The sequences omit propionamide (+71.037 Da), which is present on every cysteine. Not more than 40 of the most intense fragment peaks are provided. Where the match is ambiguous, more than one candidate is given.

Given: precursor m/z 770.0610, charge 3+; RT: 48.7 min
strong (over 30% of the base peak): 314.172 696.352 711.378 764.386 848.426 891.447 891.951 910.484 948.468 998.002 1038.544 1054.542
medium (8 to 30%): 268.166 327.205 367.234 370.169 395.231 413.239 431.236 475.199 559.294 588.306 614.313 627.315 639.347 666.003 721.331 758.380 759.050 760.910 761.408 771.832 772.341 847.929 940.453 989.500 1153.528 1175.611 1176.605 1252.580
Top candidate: EAIVNSCVFVHQTLHQANAR
Reliability: high
Modifications: only the fixed ones
Chemical formula: C99H158N32O30S
Monoisotopic mass: 2307.1542 Da
Mass error: +3.0 ppm
Share of listed intensity explained: 81%
Backbone bonds with an ion: 13 of 19
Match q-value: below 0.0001
Species: Homo sapiens
Neutral mass: 2307.161 Da
Peaks accounted for:
314.172  b3
327.205  internal IVN
395.231  b4-H2O
413.239  b4
431.236  y4
475.199  internal VNSC
559.294  y5
588.306  y10^2
614.313  b6
696.352  y6
711.378  y12^2
760.910  y13^2
761.408  y13^2+i
764.386  p-NH3^3
847.929  y14^2
848.426  y14^2+i
891.447  y15^2
891.951  y15^2+i
910.484  y8
948.468  y16^2
989.500  y17-NH3^2
998.002  y17^2
1038.544  y9
1054.542  y18^2
1175.611  y10
1176.605  y10+i

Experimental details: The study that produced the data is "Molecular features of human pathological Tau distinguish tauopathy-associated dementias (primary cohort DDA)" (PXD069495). Sample source (organism): Homo sapiens. Recorded for this sample: material: cerebral cortex; clinical group: chronic traumatic encephalopathy; extract: sarkosyl-insoluble fraction. Protease for the digest: trypsin. The instrument in this experiment was timsTOF Pro.